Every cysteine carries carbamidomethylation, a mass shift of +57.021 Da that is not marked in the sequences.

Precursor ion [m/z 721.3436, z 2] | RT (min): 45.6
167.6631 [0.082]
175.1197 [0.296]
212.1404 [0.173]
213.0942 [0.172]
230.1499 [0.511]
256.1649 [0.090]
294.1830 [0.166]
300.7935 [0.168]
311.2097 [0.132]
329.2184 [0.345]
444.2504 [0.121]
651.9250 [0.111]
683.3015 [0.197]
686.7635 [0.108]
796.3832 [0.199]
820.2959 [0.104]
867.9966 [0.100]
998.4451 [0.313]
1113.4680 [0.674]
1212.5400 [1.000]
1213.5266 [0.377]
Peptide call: TKVDSDLYSEER
Confidence in the match: 0.99
Could also be: none in contention
Modifications: none
Elemental formula: C60H96N16O25
Theoretical neutral mass: 1440.6733 Da
Mass error: -0.4 ppm
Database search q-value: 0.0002
From protein: Interferon gamma inducible protein, isoform CRA_a (Ifi47, A6HDU9)
Location: 200-211
Organism: Rattus norvegicus
Order not fixed by the main ion series: T1-K2, S5-D6, Y8-E11
Peak labels: 175.1197 -> y1; 683.3015 -> y5; 796.3832 -> y6; 998.4451 -> y8; 1113.4680 -> y9; 1212.5400 -> y10; 230.1499 -> b2; 329.2184 -> b3; 444.2504 -> b4; 212.1404 -> b2-H2O; 311.2097 -> b3-H2O

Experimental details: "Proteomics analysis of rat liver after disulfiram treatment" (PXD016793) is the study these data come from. The analysed material came from Rattus norvegicus. The sample: strain: Sprague-Dawley; material: liver; treatment: disulfiram; dose: 100 mg/kg body weight; medium: standard diet; time: 12 weeks. enzyme=trypsin. Measured on Q Exactive (HCD).